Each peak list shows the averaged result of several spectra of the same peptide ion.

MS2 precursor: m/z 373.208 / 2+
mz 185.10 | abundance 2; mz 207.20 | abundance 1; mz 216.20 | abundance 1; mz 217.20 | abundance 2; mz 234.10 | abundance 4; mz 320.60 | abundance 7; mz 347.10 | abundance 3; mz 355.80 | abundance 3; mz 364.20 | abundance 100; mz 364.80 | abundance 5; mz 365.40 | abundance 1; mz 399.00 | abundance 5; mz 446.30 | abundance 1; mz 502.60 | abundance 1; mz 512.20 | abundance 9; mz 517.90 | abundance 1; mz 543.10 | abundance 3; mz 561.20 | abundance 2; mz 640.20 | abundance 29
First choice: LADVLQS
Conf.: very strong, 99%
Alternatives: none
Modifications: none
Explained intensity: 86%
Protein: ATP synthase subunit delta (atpH, P0ABA4)
Protein positions: 171-177
Stretches of unproven order: L1-A2, D3-V4
Explained peaks:
234.10  y2
347.10  y3
561.20  y5
399.00  b4
512.20  b5
640.20  b6
543.10  y5-H2O
364.20  prec-H2O 2+

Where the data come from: The sample was prepared from Escherichia coli. Dissociation method: CID. The fragment scans are low resolution (about ±0.5 m/z).